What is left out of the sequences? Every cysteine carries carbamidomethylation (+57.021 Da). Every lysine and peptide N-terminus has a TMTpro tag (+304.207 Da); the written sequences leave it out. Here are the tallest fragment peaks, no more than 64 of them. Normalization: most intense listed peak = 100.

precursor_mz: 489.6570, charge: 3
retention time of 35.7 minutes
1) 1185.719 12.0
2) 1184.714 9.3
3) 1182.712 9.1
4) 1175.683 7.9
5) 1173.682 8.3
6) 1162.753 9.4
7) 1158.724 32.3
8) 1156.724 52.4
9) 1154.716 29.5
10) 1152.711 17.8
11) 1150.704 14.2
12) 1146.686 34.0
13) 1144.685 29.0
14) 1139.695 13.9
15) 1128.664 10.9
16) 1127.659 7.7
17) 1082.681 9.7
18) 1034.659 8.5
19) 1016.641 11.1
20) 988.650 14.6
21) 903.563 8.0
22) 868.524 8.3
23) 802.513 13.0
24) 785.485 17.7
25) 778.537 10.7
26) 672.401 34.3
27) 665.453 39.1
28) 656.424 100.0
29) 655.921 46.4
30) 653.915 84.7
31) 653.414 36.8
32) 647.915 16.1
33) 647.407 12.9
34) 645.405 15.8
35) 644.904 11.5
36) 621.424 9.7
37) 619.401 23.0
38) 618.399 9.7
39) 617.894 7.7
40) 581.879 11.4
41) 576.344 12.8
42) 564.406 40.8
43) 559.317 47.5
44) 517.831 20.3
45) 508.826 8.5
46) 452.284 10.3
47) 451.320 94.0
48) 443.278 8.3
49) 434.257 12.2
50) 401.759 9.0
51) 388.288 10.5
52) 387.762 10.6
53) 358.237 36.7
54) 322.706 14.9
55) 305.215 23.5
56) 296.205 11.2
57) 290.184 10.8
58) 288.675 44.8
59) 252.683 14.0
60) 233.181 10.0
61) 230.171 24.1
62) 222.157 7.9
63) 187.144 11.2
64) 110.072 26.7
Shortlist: {"RDLLTLK": "very high"}
PTMs: only the fixed ones | Elemental formula: C54[13C]14H121N13[15N]4O17 | Explained intensity: 32% | Cleavages seen: 5 of 6 | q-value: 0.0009 | Organism: Homo sapiens | Neutral mass: 1465.949 Da | Residues the ladder does not order: R1-D2
Fragment assignments:
b2^2	288.675
intact tag	305.215
b4^2	401.759
b5-H2O^2	443.278
y1	451.320
b5^2	452.284
b6^2	508.826
b2-NH3	559.317
y2	564.406
b2	576.344
y3	665.453
b3-NH3	672.401
y4	778.537
b4-NH3	785.485
b4	802.513
b5	903.563
a6	988.650
b6	1016.641

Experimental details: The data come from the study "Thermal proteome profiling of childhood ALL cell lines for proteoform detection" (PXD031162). Source species: Homo sapiens. Sample conditions: material: cells; health: childhood B cell precursor acute lymphoblastic leukemia; extract: soluble protein after heat treatment; fraction: 57. Peptides were generated by digestion with trypsin. The spectra come from Q Exactive HF, and fragmentation was by HCD.